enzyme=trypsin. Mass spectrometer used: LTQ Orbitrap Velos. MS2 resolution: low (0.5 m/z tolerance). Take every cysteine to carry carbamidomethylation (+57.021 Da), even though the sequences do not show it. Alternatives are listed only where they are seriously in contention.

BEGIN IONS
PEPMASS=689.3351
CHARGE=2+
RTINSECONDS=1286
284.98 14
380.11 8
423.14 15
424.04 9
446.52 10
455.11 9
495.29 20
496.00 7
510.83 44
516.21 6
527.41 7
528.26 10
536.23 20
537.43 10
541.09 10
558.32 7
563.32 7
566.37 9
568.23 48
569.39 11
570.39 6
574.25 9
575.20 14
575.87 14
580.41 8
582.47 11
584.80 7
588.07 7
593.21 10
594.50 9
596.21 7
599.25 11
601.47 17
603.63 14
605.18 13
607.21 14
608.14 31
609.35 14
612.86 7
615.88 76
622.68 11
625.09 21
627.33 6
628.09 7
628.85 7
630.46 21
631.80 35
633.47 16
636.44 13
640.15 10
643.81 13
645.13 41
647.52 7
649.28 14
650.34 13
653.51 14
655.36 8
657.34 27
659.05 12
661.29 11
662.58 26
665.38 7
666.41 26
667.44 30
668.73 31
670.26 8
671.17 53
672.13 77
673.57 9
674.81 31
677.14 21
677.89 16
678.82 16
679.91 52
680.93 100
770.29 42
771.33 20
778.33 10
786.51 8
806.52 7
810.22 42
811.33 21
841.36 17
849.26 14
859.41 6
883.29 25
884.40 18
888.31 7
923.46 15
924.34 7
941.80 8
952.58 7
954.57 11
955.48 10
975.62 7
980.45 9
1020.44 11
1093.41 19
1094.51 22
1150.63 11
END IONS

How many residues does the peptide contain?
A total of 12 residues.

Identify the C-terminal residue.
E (glutamate).

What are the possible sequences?
DLEHLSDLGLHE, probability 0.99

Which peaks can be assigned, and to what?
y2: 284.98
y3-H2O: 380.11
y4: 455.11
y9 2+: 510.83
y5: 568.23
y5 isotope: 569.39
y10 2+: 575.20
b5: 608.14
b11 2+: 615.88
y11 2+: 631.80
b6-H2O: 677.14
p-H2O 2+: 679.91
y7: 770.29
y7 isotope: 771.33
b7: 810.22
b7 isotope: 811.33
y8: 883.29
y8 isotope: 884.40
b8: 923.46
b8 isotope: 924.34
b9: 980.45
y9: 1020.44
b10: 1093.41